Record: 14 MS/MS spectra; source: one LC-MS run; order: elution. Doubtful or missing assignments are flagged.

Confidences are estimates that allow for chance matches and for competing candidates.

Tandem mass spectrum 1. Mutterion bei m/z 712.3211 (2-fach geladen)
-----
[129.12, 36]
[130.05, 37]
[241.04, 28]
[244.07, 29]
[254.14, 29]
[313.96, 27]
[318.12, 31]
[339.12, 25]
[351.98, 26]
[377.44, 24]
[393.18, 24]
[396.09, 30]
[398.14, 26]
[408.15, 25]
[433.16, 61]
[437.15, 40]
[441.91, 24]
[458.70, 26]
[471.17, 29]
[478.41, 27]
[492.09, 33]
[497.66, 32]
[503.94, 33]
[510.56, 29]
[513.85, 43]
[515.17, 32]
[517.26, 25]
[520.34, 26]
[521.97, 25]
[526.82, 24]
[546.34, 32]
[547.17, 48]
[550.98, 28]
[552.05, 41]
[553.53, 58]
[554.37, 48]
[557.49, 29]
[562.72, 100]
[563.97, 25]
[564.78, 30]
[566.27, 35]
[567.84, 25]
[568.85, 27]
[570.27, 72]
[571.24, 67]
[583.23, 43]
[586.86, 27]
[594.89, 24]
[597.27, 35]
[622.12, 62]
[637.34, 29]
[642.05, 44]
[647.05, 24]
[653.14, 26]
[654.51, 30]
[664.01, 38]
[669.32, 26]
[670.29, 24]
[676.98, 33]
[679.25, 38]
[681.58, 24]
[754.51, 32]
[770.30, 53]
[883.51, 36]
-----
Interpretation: TT(+79.97)SGNLTVHDGNK
Probability correct: 55%
Lower-ranked matches: T(+79.97)TSGNLTVHDGNK - 40%; TTS(+79.97)GNLTVHDGNK - 5%
Protein match: DnaJ-like protein 1 (DJP1, P40564)
Ion assignments for the first candidate: 318.12 = y3 +GNK, 433.16 = y4 +D, 570.27 = y5 +H, 669.32 = y6 +V, 770.30 = y7 +T, 883.51 = y8 +L, 129.12 = y1-H2O, 244.07 = y2-NH3, 351.98 = b3-H2O, 637.34 = b6-NH3

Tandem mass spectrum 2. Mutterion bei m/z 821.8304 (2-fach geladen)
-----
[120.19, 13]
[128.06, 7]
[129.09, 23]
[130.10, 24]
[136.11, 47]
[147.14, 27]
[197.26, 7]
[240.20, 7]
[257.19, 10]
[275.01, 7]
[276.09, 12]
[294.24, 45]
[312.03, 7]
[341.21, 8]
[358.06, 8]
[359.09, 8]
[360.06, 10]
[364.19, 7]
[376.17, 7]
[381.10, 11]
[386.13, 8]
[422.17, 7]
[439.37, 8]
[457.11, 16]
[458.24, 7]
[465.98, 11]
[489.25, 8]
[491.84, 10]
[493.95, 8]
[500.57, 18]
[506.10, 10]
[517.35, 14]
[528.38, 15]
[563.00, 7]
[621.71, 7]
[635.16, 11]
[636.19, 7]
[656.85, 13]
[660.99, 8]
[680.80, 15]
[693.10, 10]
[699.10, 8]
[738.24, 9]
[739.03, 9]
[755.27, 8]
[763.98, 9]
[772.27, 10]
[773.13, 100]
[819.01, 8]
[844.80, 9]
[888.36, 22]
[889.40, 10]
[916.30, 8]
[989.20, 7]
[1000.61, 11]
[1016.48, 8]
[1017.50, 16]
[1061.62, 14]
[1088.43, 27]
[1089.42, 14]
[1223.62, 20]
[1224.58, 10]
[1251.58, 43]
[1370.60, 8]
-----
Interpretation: S(+79.97)RDGSSSNDEAYFK
Probability correct: 35%
Lower-ranked matches: SRDGS(+79.97)SSNDEAYFK - 30%; SRDGSS(+79.97)SNDEAYFK - 20%; SRDGSSS(+79.97)NDEAYFK - 15%
Protein match: CDC48-associated ubiquitin-like/zinc finger protein 1 (CUZ1, P53899)
Ion assignments for the first candidate: 147.14 = y1 +K, 294.24 = y2 +F, 457.11 = y3 +Y, 528.38 = y4 +A, 772.27 = y6 +DE, 738.24 = y13 2+, 129.09 = y1-H2O, 130.10 = y1-NH3, 276.09 = y2-H2O, 755.27 = y6-NH3, 341.21 = b3-H3PO4, 422.17 = b3-NH3, 888.36 = b9-H3PO4, 1017.50 = b10-H3PO4, 1088.43 = b11-H3PO4, 1251.58 = b12-H3PO4, 439.37 = b3 or y3-H2O, 773.13 = parent-H3PO4 2+, 120.19 = imm(F), 136.11 = imm(Y), 889.40 = b9-H3PO4 13C, 1089.42 = b11-H3PO4 13C

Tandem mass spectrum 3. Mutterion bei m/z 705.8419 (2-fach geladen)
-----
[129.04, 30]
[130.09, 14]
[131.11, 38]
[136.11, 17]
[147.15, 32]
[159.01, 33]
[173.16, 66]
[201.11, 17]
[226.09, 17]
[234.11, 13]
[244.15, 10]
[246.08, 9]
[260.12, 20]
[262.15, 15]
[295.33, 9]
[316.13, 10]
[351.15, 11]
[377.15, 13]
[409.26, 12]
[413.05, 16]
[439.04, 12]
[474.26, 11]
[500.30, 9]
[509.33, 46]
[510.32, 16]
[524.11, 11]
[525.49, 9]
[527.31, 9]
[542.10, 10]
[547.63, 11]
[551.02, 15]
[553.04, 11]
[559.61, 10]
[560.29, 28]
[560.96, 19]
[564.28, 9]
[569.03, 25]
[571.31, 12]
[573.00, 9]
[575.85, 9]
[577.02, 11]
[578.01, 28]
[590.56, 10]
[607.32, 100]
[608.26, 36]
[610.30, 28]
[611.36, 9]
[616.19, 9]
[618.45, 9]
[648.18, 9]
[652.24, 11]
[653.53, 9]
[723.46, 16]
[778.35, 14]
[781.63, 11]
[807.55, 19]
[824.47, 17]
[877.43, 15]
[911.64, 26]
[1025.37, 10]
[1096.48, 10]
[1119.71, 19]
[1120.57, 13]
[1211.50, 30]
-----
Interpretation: SASSS(+79.97)STINHVLK
Probability correct: 45%
Lower-ranked matches: SASS(+79.97)SSTINHVLK - 45%
Protein match: Coronin-like protein (CRN1, Q06440)
Ion assignments for the first candidate: 147.15 = y1 +K, 260.12 = y2 +L, 610.30 = y5 +NHV, 723.46 = y6 +I, 824.47 = y7 +T, 911.64 = y8 +S, 159.01 = b2 +SA, 246.08 = b3 +S, 129.04 = y1-H2O, 131.11 = a2, 611.36 = y5 13C

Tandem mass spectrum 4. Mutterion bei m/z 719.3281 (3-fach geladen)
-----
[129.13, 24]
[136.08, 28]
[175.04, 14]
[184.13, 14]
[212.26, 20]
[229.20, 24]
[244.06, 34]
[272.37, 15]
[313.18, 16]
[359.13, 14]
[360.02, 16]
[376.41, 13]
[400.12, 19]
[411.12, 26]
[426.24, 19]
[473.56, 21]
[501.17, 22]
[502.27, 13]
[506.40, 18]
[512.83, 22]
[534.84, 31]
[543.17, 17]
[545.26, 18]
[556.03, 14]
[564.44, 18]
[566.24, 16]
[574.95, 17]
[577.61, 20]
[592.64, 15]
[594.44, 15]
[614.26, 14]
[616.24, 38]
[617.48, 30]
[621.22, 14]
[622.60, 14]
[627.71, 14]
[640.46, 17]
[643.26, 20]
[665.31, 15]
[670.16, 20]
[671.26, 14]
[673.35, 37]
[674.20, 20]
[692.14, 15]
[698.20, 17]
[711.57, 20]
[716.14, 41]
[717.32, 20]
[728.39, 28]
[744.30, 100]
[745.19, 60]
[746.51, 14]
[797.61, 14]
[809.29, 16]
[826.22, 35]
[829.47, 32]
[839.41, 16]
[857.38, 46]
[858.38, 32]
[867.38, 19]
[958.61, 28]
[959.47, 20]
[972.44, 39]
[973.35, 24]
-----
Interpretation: RTAGDDGALDQTENTSIS(+79.97)PK
Probability correct: 98%
Molecular formula: C83H139N26O39P | Monoisotopic mass: 2154.9430 Da | Protein match: Suppressor of mar1-1 protein (SUM1, P46676)
Ion assignments: 244.06 = y2 +PK, 411.12 = y3 +S(+79.97), 826.22 = y7, 501.17 = b5, 616.24 = b6 +D, 673.35 = b7 +G, 744.30 = b8 +A, 972.44 = b10 +LD, 313.18 = y3-H3PO4, 426.24 = y4-H3PO4, 614.26 = y6-H3PO4, 728.39 = y7-H3PO4, 809.29 = y7-NH3, 839.41 = b9-H2O, 129.13 = a1 or y1-H2O, 857.38 = b9 or y8-H3PO4, 674.20 = b7 13C, 745.19 = b8 13C, 973.35 = b10 13C

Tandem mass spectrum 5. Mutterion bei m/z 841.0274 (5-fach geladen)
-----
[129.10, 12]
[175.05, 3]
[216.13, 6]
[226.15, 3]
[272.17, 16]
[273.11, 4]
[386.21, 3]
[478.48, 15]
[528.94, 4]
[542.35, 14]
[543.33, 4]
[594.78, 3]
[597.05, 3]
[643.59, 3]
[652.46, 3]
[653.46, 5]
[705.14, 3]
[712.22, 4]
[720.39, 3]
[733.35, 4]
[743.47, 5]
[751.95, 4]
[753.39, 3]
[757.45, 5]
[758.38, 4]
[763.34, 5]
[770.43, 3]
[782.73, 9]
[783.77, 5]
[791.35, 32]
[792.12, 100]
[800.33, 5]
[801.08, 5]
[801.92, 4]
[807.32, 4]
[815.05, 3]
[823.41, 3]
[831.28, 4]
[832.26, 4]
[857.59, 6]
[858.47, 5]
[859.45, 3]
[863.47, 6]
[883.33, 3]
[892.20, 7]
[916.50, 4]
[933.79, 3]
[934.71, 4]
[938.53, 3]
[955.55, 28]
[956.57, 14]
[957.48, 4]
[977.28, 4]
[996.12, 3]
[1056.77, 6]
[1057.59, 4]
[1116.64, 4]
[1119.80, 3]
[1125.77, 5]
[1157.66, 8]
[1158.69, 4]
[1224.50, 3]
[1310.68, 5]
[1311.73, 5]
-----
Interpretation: SKTS(+79.97)PIISTAHTPQQVAQS(+79.97)PKAPAQETVTTPTSKPAQAR
Probability correct: 20%
Lower-ranked matches: SKTS(+79.97)PIISTAHT(+79.97)PQQVAQSPKAPAQETVTTPTSKPAQAR - 20%; SKTS(+79.97)PIIS(+79.97)TAHTPQQVAQSPKAPAQETVTTPTSKPAQAR - 10%; SKTS(+79.97)PIIST(+79.97)AHTPQQVAQSPKAPAQETVTTPTSKPAQAR - 5%
Ion assignments for the first candidate: 175.05 = y1 +R, 542.35 = y5, 757.45 = y7 +SK, 955.55 = y9 +PT, 478.48 = y9 2+, 1157.66 = y11 +TT, 792.12 = y22 3+, 216.13 = b2 +SK, 807.32 = b7, 938.53 = y9-NH3, 386.21 = b4-H3PO4, 1125.77 = b21-H3PO4 2+, 543.33 = y5 13C, 956.57 = y9 13C, 1158.69 = y11 13C

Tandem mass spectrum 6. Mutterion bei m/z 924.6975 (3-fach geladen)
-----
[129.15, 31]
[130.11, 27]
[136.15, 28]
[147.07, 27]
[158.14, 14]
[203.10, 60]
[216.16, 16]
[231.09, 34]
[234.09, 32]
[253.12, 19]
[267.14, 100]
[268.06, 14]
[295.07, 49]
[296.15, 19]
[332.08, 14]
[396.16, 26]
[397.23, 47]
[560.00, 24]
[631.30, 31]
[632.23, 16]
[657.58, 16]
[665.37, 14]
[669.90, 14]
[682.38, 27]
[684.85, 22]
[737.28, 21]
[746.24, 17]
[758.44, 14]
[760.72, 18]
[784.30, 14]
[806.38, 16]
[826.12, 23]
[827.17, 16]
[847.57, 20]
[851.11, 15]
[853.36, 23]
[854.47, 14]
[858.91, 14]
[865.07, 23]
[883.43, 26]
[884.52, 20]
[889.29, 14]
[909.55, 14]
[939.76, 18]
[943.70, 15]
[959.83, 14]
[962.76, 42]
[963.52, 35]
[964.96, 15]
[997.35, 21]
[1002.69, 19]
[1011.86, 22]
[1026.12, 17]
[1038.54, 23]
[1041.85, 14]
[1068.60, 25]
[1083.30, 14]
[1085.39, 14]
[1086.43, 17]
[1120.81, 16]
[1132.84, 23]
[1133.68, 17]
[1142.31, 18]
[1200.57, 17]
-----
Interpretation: M(+15.99)FTSTS(+79.97)PRNSSS(+79.97)LDSDHDAYYSK
Probability correct: 15%
Lower-ranked matches: M(+15.99)FTSTS(+79.97)PRNSS(+79.97)SLDSDHDAYYSK - 15%; M(+15.99)FTSTS(+79.97)PRNS(+79.97)SSLDSDHDAYYSK - 10%; M(+15.99)FTS(+79.97)TSPRNSSS(+79.97)LDSDHDAYYSK - 5%
Ion assignments for the first candidate: 147.07 = y1 +K, 234.09 = y2 +S, 397.23 = y3 +Y, 631.30 = y5 +AY, 746.24 = y6 +D, 883.43 = y7 +H, 1085.39 = y9 +SD, 1200.57 = y10 +D, 657.58 = y11 2+ +L, 784.30 = y13 2+ +SS(+79.97), 962.76 = y16 2+ +RNS, 1011.86 = y17 2+ +P, 295.07 = b2 +M(+15.99)F, 396.16 = b3 +T, 560.00 = b9 2+, 129.15 = y1-H2O, 964.96 = b17-H3PO4 2+, 267.14 = a2, 136.15 = imm(Y), 632.23 = y5 13C

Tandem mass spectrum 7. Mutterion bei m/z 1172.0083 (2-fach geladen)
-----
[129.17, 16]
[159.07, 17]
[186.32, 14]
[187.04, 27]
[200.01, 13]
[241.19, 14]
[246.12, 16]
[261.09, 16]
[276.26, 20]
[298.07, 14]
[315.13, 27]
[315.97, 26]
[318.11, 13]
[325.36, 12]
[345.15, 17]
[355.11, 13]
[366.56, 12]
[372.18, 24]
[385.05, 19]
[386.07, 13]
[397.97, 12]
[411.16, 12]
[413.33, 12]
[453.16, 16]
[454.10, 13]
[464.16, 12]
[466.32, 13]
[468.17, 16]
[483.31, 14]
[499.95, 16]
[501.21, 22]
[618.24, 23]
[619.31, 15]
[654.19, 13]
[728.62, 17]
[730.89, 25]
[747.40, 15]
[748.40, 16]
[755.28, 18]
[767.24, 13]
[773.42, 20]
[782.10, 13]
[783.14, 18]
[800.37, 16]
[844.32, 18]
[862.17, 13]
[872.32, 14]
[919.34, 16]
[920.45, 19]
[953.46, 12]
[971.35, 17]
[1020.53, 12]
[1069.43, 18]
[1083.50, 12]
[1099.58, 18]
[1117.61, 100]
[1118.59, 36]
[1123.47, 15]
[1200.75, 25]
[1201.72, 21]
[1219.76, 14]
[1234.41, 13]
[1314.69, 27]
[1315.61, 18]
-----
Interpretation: DAQGEESTINT(+79.97)PTGDESGEVVK
Probability correct: 75%
Lower-ranked matches: DAQGEES(+79.97)TINTPTGDESGEVVK - 15%; DAQGEEST(+79.97)INTPTGDESGEVVK - 10%
Protein match: Nucleolar protein 13 (NOP13, P53883)
Ion assignments for the first candidate: 246.12 = y2 +VK, 345.15 = y3 +V, 618.24 = y6 +SGE, 747.40 = y7 +E, 919.34 = y9 +GD, 1020.53 = y10 +T, 1117.61 = y11 +P, 187.04 = b2 +DA, 315.13 = b3 +Q, 372.18 = b4 +G, 501.21 = b5 +E, 129.17 = y1-H2O, 1314.69 = y13-H3PO4, 298.07 = b3-NH3, 355.11 = b4-NH3, 800.37 = b8-H2O, 159.07 = a2, 1118.59 = y11 13C, 1315.61 = y13-H3PO4 13C

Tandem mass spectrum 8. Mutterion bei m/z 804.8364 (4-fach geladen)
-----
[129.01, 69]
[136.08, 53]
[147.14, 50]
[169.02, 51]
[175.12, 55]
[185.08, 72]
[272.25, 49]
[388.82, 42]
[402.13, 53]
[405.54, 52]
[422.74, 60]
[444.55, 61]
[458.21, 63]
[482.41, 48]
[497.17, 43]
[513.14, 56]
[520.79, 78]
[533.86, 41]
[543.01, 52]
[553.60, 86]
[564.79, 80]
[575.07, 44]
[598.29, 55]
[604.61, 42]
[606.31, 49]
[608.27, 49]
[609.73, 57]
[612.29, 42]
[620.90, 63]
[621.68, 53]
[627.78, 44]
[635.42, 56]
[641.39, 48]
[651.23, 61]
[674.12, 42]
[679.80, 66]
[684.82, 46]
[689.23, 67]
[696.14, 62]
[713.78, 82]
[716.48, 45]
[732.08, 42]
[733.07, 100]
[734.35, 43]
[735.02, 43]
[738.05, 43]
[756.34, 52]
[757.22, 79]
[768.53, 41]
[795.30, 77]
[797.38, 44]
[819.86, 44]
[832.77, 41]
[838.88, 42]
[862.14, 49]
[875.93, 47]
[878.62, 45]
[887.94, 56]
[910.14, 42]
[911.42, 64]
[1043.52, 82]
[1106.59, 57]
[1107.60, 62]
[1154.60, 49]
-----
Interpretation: MS(+79.97)DEEHTFETADAGSSATYPM(+15.99)QC(+57.02)SALRK
Probability correct: 25%
Lower-ranked matches: MSDEEHTFETADAGSS(+79.97)ATYPM(+15.99)QC(+57.02)SALRK - 20%; MSDEEHTFETADAGS(+79.97)SATYPM(+15.99)QC(+57.02)SALRK - 15%; MSDEEHT(+79.97)FETADAGSSATYPM(+15.99)QC(+57.02)SALRK - 15%
Ion assignments for the first candidate: 147.14 = y1 +K, 734.35 = y6, 1106.59 = y9 +PM(+15.99)Q, 543.01 = b4, 910.14 = b7 +EHT, 679.80 = b11 2+, 136.08 = imm(Y)

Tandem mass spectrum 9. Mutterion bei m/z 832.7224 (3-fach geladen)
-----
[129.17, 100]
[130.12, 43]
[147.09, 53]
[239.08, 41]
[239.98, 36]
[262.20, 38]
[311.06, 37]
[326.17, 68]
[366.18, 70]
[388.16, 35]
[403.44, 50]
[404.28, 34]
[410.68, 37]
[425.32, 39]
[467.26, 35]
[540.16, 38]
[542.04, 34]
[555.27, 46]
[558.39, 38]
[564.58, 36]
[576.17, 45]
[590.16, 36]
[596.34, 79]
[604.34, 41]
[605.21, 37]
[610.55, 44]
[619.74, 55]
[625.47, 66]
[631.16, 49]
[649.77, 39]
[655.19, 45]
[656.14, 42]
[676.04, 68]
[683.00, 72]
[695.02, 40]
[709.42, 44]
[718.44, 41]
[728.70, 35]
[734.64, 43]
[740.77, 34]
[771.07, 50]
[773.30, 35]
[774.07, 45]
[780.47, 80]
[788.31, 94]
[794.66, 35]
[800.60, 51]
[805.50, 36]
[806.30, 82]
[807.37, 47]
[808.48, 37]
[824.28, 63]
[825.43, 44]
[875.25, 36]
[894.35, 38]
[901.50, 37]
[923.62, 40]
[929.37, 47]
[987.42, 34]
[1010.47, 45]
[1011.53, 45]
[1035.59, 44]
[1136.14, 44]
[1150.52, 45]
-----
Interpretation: EVHTNQDPLDVS(+79.97)ASKIQEYDK
Probability correct: 75%
Lower-ranked matches: EVHTNQDPLDVSAS(+79.97)KIQEYDK - 20%
Ion assignments for the first candidate: 147.09 = y1 +K, 262.20 = y2 +D, 425.32 = y3 +Y, 923.62 = y7, 1010.47 = y8 +S, 788.31 = y13 2+, 894.35 = y15 2+ +DP, 366.18 = b3 +EVH, 467.26 = b4 +T, 709.42 = b6 +NQ, 824.28 = b7 +D, 695.02 = b13-H3PO4 2+, 987.42 = b18-H3PO4 2+

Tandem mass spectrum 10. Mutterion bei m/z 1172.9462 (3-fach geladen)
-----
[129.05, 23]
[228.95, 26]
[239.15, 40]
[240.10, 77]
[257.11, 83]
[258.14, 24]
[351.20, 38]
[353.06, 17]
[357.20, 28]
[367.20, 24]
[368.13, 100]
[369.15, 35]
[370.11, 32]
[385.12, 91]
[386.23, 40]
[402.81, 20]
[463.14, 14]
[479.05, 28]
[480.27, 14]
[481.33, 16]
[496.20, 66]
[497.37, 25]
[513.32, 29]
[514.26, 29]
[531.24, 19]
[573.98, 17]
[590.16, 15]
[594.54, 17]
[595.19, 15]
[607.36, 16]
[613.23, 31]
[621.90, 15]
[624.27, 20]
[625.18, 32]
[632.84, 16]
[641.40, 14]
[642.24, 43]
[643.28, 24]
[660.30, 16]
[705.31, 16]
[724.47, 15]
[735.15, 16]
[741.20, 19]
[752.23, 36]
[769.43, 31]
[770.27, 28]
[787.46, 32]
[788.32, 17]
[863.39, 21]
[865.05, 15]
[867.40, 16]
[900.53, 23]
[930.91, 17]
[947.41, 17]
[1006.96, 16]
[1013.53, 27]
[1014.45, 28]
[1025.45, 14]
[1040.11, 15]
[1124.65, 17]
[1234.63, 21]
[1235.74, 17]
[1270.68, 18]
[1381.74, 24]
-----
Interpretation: VEQQQQQQQQQQQQQLLQQQLLQQQQQK
Probability correct: 90%
Molecular formula: C145H242N50O52 | Monoisotopic mass: 3515.7829 Da | Protein match: Transcriptional repressor OPI1 (OPI1, P21957)
Ion assignments: 531.24 = y4, 787.46 = y6 +QQ, 900.53 = y7 +L, 1013.53 = y8 +L, 228.95 = b2 +VE, 357.20 = b3 +Q, 613.23 = b5 +QQ, 741.20 = b6 +Q, 1381.74 = b11, 947.41 = b15 2+, 129.05 = y1-H2O, 257.11 = y2-H2O, 385.12 = y3-H2O, 513.32 = y4-H2O, 642.24 = y5-NH3, 769.43 = y6-H2O, 595.19 = b5-H2O, 1124.65 = b18 2+ or y9-NH3, 643.28 = y5-NH3 13C, 788.32 = y6 13C

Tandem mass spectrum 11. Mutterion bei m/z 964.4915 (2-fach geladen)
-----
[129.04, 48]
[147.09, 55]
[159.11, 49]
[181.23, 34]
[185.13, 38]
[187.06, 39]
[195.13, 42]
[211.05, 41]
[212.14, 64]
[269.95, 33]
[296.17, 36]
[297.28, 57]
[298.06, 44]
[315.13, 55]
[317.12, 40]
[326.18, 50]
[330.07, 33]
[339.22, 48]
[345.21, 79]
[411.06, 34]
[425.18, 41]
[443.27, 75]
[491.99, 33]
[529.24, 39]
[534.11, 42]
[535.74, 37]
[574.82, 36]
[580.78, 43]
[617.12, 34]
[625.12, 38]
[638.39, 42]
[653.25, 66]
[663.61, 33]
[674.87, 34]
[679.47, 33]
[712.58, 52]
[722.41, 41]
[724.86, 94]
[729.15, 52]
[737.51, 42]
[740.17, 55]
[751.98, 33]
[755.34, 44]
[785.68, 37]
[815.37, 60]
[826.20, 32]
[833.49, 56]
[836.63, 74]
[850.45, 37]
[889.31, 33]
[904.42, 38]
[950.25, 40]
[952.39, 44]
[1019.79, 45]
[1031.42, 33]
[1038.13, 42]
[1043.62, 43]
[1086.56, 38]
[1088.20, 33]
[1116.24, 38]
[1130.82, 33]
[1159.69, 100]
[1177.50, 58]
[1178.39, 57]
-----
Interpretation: KWQPLPPEPLDTT(+79.97)PTK
Probability correct: 85%
Lower-ranked matches: KWQPLPPEPLDT(+79.97)TPTK - 10%
Molecular formula: C86H135N20O28P | Monoisotopic mass: 1926.9492 Da | Protein match: Ubiquitin-binding protein CUE5 (CUE5, Q08412)
Ion assignments for the first candidate: 147.09 = y1 +K, 345.21 = y3 +PT, 952.39 = y8, 638.39 = y11 2+ +PPE, 315.13 = b2 +KW, 443.27 = b3 +Q, 653.25 = b5 +PL, 129.04 = y1-H2O, 529.24 = y5-H3PO4, 1177.50 = y11-H3PO4, 425.18 = b3-H2O, 159.11 = imm(W)

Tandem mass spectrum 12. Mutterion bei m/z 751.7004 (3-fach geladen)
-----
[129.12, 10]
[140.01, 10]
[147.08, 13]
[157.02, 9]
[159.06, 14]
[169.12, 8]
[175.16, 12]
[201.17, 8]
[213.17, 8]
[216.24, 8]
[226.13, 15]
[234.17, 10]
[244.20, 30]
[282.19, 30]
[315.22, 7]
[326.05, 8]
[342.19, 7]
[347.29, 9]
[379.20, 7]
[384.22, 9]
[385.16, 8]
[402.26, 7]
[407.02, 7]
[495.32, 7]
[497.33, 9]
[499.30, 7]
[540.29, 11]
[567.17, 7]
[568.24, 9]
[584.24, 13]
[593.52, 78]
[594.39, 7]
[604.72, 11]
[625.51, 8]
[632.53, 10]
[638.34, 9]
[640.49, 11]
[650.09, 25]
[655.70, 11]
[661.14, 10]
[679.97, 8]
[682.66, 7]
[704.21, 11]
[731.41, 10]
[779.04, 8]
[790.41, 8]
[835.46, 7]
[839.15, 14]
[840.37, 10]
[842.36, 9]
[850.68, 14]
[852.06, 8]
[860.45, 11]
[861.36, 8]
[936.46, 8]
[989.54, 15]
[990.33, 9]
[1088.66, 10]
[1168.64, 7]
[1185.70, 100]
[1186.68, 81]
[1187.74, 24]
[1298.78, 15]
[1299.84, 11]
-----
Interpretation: SSS(+79.97)PDSNTVIPVEELRDISK
Probability correct: 85%
Lower-ranked matches: SS(+79.97)SPDSNTVIPVEELRDISK - 5%
Molecular formula: C91H154N25O39P | Monoisotopic mass: 2252.0573 Da | Protein match: Protein SLF1 (SLF1, Q12034)
Ion assignments for the first candidate: 234.17 = y2 +SK, 347.29 = y3 +I, 731.41 = y6 +LRD, 860.45 = y7 +E, 989.54 = y8 +E, 495.32 = y8 2+, 1088.66 = y9 +V, 1185.70 = y10 +P, 593.52 = y10 2+, 1298.78 = y11 +I, 650.09 = y11 2+, 850.68 = y15 2+, 638.34 = y17 3+ +PD, 175.16 = b2 +SS, 342.19 = b3 +S(+79.97), 129.12 = y1-H2O, 216.24 = y2-H2O, 1168.64 = y10-NH3, 157.02 = b2-H2O, 244.20 = b3-H3PO4, 147.08 = y1 or a2, 1186.68 = y10 13C, 1299.84 = y11 13C

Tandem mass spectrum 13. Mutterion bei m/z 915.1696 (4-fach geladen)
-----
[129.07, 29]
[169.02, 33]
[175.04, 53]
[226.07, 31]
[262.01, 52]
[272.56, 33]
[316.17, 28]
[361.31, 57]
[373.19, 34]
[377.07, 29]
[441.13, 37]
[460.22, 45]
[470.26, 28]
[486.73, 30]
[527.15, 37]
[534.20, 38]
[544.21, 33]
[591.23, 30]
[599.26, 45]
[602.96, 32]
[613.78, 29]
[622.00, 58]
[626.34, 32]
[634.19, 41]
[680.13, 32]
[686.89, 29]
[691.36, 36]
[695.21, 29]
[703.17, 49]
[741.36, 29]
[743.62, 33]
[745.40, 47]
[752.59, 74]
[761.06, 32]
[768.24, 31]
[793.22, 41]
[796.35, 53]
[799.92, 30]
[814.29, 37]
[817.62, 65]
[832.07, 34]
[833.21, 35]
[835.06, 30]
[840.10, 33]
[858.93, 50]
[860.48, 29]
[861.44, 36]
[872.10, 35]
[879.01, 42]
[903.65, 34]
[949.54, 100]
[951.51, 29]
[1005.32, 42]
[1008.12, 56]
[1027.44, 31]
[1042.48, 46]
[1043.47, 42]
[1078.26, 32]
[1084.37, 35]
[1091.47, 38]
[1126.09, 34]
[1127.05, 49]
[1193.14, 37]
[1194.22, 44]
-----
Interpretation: KM(+15.99)TEAGSLDLIDDAGENS(+79.97)DLEDRIDNSLPGSQR
Probability correct: 98%
Molecular formula: C144H238N43O64PS | Monoisotopic mass: 3656.6149 Da | Protein match: Periodic tryptophan protein 2 (PWP2, P25635)
Ion assignments: 175.04 = y1 +R, 544.21 = y5, 1091.47 = y19 2+, 1127.05 = y20 2+ +A, 377.07 = b3 +KM(+15.99)T, 634.19 = b6 +EAG, 361.31 = b7 2+ +S, 949.54 = b9 +LD, 832.07 = b16 2+, 860.48 = y23-H2O 3+ or y23-NH3 3+

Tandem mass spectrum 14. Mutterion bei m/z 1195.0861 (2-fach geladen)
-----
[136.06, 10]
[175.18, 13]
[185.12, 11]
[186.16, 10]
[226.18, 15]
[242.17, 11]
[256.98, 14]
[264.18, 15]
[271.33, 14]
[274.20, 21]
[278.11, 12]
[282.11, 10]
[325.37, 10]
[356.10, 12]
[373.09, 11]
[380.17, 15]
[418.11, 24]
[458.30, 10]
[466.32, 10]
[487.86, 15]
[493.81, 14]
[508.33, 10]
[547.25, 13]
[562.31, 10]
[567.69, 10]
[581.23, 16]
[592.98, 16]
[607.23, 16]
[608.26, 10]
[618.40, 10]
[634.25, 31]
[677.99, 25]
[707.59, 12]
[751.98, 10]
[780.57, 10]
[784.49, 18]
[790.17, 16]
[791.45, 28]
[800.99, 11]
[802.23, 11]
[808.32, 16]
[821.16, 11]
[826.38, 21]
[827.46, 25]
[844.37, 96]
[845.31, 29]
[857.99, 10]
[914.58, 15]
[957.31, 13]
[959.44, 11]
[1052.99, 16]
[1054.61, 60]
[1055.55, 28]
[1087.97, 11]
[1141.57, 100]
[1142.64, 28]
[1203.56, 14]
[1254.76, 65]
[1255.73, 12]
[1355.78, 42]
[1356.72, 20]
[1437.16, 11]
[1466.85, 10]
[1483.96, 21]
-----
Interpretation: S(+79.97)NSFYNLQTISPIPISGSEVR
Probability correct: 75%
Lower-ranked matches: SNS(+79.97)FYNLQTISPIPISGSEVR - 25%
Protein match: Protein MLF3 (MLF3, P32047)
Ion assignments for the first candidate: 175.18 = y1 +R, 274.20 = y2 +V, 547.25 = y5 +GSE, 634.25 = y6 +S, 844.37 = y8 +PI, 1054.61 = y10 +PI, 1141.57 = y11 +S, 1254.76 = y12 +I, 1355.78 = y13 +T, 1483.96 = y14 +Q, 282.11 = b2 +S(+79.97)N, 827.46 = y8-NH3, 1466.85 = y14-NH3, 418.11 = b4-H3PO4, 581.23 = b5-H3PO4, 808.32 = b7-H3PO4, 136.06 = imm(Y), 845.31 = y8 13C, 1055.55 = y10 13C, 1142.64 = y11 13C, 1255.73 = y12 13C, 1356.72 = y13 13C

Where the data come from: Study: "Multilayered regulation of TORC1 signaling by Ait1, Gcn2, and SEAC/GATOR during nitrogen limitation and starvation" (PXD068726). Sample origin: Saccharomyces cerevisiae. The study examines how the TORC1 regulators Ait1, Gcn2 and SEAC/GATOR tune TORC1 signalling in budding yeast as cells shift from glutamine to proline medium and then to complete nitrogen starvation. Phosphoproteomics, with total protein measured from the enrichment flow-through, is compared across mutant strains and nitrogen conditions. Proteins were cut into peptides with trypsin. These spectra were measured on Orbitrap Fusion Lumos. The fragment scans are low resolution (about ±0.5 m/z).